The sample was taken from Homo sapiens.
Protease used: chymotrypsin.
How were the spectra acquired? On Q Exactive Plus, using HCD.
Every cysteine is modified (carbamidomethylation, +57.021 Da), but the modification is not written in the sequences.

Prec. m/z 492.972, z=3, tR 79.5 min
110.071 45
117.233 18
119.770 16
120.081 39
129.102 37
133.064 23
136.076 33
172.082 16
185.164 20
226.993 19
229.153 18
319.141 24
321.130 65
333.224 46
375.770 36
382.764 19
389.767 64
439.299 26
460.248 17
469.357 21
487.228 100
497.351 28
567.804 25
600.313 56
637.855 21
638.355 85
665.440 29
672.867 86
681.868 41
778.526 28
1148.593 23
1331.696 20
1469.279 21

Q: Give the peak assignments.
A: 319.14: y2 +HY; 487.23: y4 +PA; 600.31: y5 +I; 497.35: b4; 665.44: b6 +PA; 333.22: b6²⁺; 778.53: b7 +L; 389.77: b7²⁺; 439.30: b8²⁺ +V; 469.36: a4; 110.07: immonium H; 136.08: immonium Y

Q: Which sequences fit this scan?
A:
1. RKVLPALVIPAHY (prob. 99%)

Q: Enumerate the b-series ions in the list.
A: b4, b6, b7 and b8.

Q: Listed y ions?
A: y2, y4 and y5.

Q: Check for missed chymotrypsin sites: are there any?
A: Total missed: 1 (after L7).